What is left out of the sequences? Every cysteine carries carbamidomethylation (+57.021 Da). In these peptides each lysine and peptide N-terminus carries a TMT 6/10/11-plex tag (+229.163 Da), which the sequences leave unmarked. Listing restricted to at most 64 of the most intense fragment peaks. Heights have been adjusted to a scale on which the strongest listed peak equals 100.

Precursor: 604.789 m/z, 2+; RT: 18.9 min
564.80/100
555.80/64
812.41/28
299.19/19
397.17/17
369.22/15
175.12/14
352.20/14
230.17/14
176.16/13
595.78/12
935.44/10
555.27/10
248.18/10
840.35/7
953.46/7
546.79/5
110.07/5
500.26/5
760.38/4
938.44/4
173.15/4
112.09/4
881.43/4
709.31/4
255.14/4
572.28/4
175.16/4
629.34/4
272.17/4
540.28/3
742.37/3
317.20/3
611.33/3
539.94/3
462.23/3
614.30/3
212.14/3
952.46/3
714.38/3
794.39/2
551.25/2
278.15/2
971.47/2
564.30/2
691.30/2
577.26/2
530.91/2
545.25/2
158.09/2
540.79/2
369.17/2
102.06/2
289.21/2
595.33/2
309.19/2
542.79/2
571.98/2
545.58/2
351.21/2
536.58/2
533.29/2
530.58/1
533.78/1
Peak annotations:
  175.12 y1
  272.17 y2
  369.22 y3
  500.26 y4
  614.30 y5
  812.41 y7
  397.17 b1
  709.31 b4
  840.35 b5
  158.09 y1-17
  255.14 y2-17
  351.21 y3-18
  352.20 y3-17
  794.39 y7-18
  577.26 b3-18
  611.33 b4-98
  691.30 b4-18
  742.37 b5-98
  369.17 a1
  555.80 precursor-98^2+
  595.78 precursor-18^2+
  112.09 immonium R-17
  230.17 tag ion
Peptide: S[+79.9663]PTNMPPR [confident, 99%]
Modifications: phosphorylation on S1
Elemental formula: C45[13C]4H83N13[15N]O17PS
Matched intensity: 46%
Protein match: Zinc finger CCCH domain-containing protein 18 (zc3h18, Q1LUE5)
Position in protein: 619-626
Precursor neutral mass: 1207.563 Da
Stretches of unproven order: P2-T3

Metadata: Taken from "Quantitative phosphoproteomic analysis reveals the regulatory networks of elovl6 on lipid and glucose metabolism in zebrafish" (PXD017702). The sample was obtained from Danio rerio. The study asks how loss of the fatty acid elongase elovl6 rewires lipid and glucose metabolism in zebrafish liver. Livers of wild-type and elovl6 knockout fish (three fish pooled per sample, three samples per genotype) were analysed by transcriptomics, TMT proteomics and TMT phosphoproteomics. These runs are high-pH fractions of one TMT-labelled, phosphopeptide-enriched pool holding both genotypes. Experimental condition: material: liver; extract: IMAC phosphopeptide enrichment; tmt mix: wild type and elovl6 knockout livers. Digestion of the proteins employed trypsin. How were the spectra acquired? On Q Exactive Plus, using HCD.